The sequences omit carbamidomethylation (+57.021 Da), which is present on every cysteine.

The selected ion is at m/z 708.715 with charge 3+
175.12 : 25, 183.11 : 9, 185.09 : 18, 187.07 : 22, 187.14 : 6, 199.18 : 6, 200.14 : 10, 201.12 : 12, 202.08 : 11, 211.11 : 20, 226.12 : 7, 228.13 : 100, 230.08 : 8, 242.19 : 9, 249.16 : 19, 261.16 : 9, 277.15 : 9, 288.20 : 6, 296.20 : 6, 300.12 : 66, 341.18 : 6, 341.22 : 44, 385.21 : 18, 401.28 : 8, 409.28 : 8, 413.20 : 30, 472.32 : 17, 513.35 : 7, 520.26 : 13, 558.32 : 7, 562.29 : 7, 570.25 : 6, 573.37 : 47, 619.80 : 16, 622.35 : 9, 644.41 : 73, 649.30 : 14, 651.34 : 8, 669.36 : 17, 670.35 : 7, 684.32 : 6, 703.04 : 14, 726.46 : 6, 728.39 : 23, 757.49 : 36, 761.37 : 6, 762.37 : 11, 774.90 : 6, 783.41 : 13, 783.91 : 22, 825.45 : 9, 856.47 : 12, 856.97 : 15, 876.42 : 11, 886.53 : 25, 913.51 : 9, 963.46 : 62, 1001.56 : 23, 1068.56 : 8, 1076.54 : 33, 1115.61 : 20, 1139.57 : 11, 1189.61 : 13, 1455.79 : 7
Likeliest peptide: [Acetyl]-AADIKQPDKNDELATAILR [almost certain, 99%]
Elemental formula: C91H154N26O32; Calculated mass: 2123.1222 Da; Matched intensity: 57%; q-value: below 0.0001; Protein: vesicle-fusing ATPase (TRIADDRAFT_58897, B3S3Z3); Position in protein: 2-20; Neutral mass: 2123.123 Da; Residues the ladder does not order: A1-A2, K5-Q6, P7-D8
Ions assigned: 644.41 is y6, 300.12 is b3, 573.37 is y5, 757.49 is y7, 413.20 is b4, 886.53 is y8, 175.12 is y1, 1001.56 is y9, 728.39 is y13++, 783.91 is y14-NH3++, 187.07 is internal AD, 1115.61 is y10, 385.21 is a4, 185.09 is b2, 472.32 is y4, 669.36 is b6, 619.80 is b11++, 856.97 is y15++ 13C, 703.04 is p-NH3+++, 783.41 is y14-H2O++, 856.47 is y15++, 202.08 is internal ND-CO, 242.19 is internal IK, 622.35 is y11++, 651.34 is b6-H2O, 401.28 is y3, 230.08 is internal ND, 226.12 is internal QP, 1455.79 is y13, 562.29 is b10++, 570.25 is internal PDKND, 684.32 is b12++, 288.20 is y2, 341.18 is internal PDK
Likely interfering peptide: LNIISNLECVNK (2+), giving 228.13 is b2, 261.16 is y2, 341.22 is b3, 520.26 is y4, 649.30 is y5, 876.42 is y7, 963.46 is y8, 1076.54 is y9, 1189.61 is y10

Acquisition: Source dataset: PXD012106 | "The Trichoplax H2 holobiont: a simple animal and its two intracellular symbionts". The biological source of the sample is Trichoplax sp. H2. Sample details: material: whole animals. Digest: trypsin. Run on Q Exactive, fragmented with HCD.